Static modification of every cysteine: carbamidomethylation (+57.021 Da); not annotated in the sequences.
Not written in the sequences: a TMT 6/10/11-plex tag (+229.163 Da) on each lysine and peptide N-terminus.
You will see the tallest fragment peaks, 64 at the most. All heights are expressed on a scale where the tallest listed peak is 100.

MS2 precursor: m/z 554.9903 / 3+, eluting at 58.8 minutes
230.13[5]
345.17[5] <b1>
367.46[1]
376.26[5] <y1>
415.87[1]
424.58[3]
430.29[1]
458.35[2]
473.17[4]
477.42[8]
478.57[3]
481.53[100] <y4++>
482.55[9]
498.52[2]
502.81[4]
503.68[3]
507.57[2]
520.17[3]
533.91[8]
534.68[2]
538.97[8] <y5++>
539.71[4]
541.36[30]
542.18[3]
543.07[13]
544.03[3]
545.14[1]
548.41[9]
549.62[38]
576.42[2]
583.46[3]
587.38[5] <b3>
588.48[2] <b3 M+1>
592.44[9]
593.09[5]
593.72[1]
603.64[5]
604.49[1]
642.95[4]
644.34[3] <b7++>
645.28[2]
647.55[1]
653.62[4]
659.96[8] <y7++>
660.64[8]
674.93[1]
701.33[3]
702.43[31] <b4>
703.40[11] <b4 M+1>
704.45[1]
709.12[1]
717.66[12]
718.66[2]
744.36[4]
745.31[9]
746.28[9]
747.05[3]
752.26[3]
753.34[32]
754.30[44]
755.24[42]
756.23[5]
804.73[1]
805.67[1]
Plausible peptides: {"DIEDNNKK": "high, 99%"}
Modifications: only the fixed ones
Elemental formula: C63[13C]12H126N15[15N]3O23
Calculated mass: 1661.9557 Da
Precursor error: -4.0 ppm
Share of listed intensity explained: 32%
Backbone bonds with an ion: 4 of 7
From protein: Coiled-coil domain-containing protein 39 (ccdc39, A0A671TW78)
Position in protein: 341-348
Protein's organism: Sparus aurata
Precursor neutral mass: 1661.949 Da
Residues whose order the peaks leave open: I2-E3, N5-K7

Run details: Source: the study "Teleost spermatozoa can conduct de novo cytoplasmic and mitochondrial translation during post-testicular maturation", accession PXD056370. Sample: Sparus aurata. Protease for the digest: trypsin. Tandem mass spectra were obtained by CID. Fragment m/z values are accurate only to about 0.5.